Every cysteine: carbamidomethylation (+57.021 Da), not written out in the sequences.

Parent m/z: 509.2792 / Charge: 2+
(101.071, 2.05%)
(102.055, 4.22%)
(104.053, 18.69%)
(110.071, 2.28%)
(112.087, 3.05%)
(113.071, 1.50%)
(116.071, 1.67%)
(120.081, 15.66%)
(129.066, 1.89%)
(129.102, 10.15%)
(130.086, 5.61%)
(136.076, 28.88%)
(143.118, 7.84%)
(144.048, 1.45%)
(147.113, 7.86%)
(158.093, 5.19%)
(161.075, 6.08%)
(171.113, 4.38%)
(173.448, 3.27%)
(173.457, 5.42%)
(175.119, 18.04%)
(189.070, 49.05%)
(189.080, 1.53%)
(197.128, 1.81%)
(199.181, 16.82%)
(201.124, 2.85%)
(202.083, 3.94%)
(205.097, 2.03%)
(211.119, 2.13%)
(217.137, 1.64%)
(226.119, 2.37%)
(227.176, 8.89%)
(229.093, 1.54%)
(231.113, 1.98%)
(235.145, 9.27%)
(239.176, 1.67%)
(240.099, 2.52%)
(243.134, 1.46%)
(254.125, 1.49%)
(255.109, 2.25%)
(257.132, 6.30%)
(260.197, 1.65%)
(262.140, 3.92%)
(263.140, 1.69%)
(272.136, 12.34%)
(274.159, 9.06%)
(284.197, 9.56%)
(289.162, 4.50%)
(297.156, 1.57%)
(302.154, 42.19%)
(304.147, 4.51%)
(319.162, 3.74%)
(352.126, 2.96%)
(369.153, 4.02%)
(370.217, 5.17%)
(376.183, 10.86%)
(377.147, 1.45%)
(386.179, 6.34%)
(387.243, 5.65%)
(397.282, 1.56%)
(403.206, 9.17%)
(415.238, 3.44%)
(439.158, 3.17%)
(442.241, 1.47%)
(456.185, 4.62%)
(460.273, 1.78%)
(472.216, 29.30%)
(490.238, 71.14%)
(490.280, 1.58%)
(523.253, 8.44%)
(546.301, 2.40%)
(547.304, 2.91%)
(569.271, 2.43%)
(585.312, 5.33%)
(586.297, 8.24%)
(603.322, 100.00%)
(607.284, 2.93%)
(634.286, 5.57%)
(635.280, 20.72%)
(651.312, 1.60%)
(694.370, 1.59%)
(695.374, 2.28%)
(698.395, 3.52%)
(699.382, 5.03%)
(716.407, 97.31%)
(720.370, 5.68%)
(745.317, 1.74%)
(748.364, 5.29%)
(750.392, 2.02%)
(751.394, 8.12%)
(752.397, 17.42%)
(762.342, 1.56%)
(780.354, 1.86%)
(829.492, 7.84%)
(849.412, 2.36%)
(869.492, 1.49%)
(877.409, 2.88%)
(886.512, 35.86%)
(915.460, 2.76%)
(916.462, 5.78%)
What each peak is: 175.119 = y1 +R; 289.162 = y2 +N; 403.206 = y3 +N; 490.238 = y4 +S; 603.322 = y5 +L; 716.407 = y6 +L; 829.492 = y7 +I; 886.512 = y8 +G; 189.070 = b2 +MG; 302.154 = b3 +I; 415.238 = b4 +L; 158.093 = y1-NH3; 272.136 = y2-NH3; 386.179 = y3-NH3; 585.312 = y5-H2O; 586.297 = y5-NH3; 698.395 = y6-H2O; 699.382 = y6-NH3; 869.492 = y8-NH3; 161.075 = a2; 274.159 = a3; 387.243 = a4; 143.118 = int(GI-CO); 171.113 = int(GI); 199.181 = int(IL-CO); 201.124 = int(LS); 202.083 = int(SN); 227.176 = int(IL); 229.093 = int(NN); 284.197 = int(GIL); 397.282 = int(GILL); 104.053 = immonium M; 112.087 = immonium R-NH3
First choice: MGILLSNNR
Estimated confidence: near certain
Also possible: n/a
Chemical formula: C42H76N14O13S
Theoretical neutral mass: 1016.5437 Da
Intensity explained: 65%
Bonds covered: 8 of 8
Protein match: Cupin domain protein (HMPREF0397_1785, D5RF00)
Protein positions: 92-100
Species: Fusobacterium nucleatum
Measured neutral mass: 1016.544 Da
Order not fixed by the main ion series: none
Probable co-eluting peptide: AREDYLEQFGGDK (3+), giving 147.113 = y1; 262.140 = y2; 319.162 = y3; 376.183 = y4; 472.216 = b4; 523.253 = y5; 635.280 = b5; 651.312 = y6; 748.364 = b6; 780.354 = y7; 877.409 = b7

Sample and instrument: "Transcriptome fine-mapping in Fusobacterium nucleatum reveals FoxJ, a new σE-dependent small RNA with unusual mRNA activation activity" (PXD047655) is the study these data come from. The specimen is from Fusobacterium nucleatum subsp. nucleatum ATCC 23726. Recorded for this sample: strain: ATCC 23726; material: cells; genome: NZ_CP028109.1. Proteins were proteolysed with trypsin. Mass spectrometer Orbitrap Fusion, fragmentation HCD.